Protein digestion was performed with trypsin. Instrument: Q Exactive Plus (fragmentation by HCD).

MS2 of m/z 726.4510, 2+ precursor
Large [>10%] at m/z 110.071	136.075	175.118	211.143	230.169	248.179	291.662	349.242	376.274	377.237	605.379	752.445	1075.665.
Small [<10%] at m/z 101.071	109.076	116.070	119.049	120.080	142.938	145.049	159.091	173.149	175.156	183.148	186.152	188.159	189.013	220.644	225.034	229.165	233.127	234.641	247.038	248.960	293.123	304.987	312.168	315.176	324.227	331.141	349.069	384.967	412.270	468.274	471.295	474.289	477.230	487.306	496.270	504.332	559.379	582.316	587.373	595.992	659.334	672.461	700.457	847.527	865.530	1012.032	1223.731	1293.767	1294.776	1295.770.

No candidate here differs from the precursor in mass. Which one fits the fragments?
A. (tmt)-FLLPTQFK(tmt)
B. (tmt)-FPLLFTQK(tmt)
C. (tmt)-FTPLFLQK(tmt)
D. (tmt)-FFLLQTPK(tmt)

B, i.e. (tmt)-FPLLFTQK(tmt). A count of matched b and y ions gives 5 for A, 11 for B, 4 for C and 3 for D.

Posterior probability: 99%
Labelled peaks: 101.071 imm. Q; 120.080 imm. F; 230.169 cleaved tag; 324.227 internal PLL; 349.242 a1; 376.274 y1; 377.237 b1; 471.295 internal PLLF; 474.289 b2; 487.306 y2-NH3; 504.332 y2; 559.379 a3; 587.373 b3; 605.379 y3; 672.461 a4; 700.457 b4; 752.445 y4; 847.527 b5; 865.530 y5; 1075.665 y7